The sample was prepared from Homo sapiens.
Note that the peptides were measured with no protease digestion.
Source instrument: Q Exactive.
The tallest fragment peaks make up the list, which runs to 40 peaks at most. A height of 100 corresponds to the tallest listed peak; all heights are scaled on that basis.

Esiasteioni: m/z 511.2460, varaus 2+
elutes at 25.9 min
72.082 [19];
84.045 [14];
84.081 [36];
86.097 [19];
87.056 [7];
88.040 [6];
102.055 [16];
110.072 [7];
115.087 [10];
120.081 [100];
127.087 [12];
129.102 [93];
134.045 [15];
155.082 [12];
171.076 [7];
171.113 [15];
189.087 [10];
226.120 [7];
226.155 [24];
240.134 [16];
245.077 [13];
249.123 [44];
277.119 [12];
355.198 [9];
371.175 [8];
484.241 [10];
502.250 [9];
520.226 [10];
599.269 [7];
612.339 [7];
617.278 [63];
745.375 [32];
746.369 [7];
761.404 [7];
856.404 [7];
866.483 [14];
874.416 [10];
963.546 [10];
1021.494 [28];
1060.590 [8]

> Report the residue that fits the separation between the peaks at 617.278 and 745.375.
gap=128.097; residue=lysine (K); residue mass=128.095

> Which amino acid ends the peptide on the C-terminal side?
That is aspartate (D).

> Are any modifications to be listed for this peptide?
Negative.

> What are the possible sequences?
1. FEKPKEED (prob. 99%)

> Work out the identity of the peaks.
134.045 = y1+ +D, 520.226 = y4+ +KEE, 617.278 = y5+ +P, 745.375 = y6+ +K, 874.416 = y7+ +E, 277.119 = b2+ +FE, 245.077 = y2-H2O+, 599.269 = y5-H2O+, 856.404 = y7-H2O+, 249.123 = a2+, 226.155 = int(KP), 355.198 = int(EKP), 484.241 = int(PKEE), 84.045 = imm E-H2O, 84.081 = imm K-NH3, 88.040 = imm D, 102.055 = imm E, 120.081 = imm F

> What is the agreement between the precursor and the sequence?
Computed m/z 511.2455, giving +1.0 ppm error.

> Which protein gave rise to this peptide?
Enamelin (ENAM, Q9NRM1), residues 224 to 231.

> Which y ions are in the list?
y1, y4, y5, y6 and y7.